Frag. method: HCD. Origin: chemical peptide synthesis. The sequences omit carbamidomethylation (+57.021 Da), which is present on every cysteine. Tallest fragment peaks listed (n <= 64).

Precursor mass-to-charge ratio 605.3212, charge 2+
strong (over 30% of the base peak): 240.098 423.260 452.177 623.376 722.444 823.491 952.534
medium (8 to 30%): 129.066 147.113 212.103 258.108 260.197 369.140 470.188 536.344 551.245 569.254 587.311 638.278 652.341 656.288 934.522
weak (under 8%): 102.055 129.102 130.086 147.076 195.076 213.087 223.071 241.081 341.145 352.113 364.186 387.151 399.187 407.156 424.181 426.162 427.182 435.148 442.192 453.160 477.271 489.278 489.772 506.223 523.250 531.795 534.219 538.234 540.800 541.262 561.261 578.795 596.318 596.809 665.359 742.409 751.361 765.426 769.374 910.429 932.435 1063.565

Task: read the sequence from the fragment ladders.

Charge 2+ and m/z 605.3212 put the neutral mass of the precursor at 1208.628 Da.

Reading from the C-terminal end, the y series starts at water plus a proton (19.018):
y1 147.113: +128.095 = K
y2 260.197: +113.084 = L/I
y3 423.260: +163.063 = Y
y4 536.344: +113.084 = L/I
y5 623.376: +87.032 = S
y6 722.444: +99.068 = V
y7 823.491: +101.047 = T
y8 952.534: +129.043 = E
Mass difference, last y ion to MH+: 257.10 = a mass that would fit A + W, or C(+57.02) + P, or E + Q

b ladder, read from the N-terminal end, beginning with a proton (1.007):
b2 258.108: +257.101 = a mass that would fit A + W, or C(+57.02) + P, or E + Q
b3 387.151: +129.043 = E

Reading, N- to C-terminus: [257.101 Da]ETVSLYLK (unresolved stretches are given as masses). Each L may be isoleucine.

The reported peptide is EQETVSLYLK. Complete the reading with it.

Gap 257.101 -> EQ (257.101)
Whole peptide: calculated 1208.629 Da, measured 1208.628.

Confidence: almost certain
Labelled peaks: {"147.113": "y1", "260.197": "y2", "423.260": "y3", "536.344": "y4", "623.376": "y5", "722.444": "y6", "823.491": "y7", "952.534": "y8", "540.800": "y9^2", "258.108": "b2", "387.151": "b3", "129.102": "y1-H2O", "130.086": "y1-NH3", "934.522": "y8-H2O", "1063.565": "y9-NH3", "531.795": "y9-H2O^2", "240.098": "b2-H2O", "241.081": "b2-NH3", "369.140": "b3-H2O", "470.188": "b4-H2O", "569.254": "b5-H2O", "656.288": "b6-H2O", "769.374": "b7-H2O", "932.435": "b8-H2O", "102.055": "a1", "596.318": "precursor-H2O^2", "596.809": "precursor-NH3^2", "364.186": "int(SLY)", "477.271": "int(SLYL)"}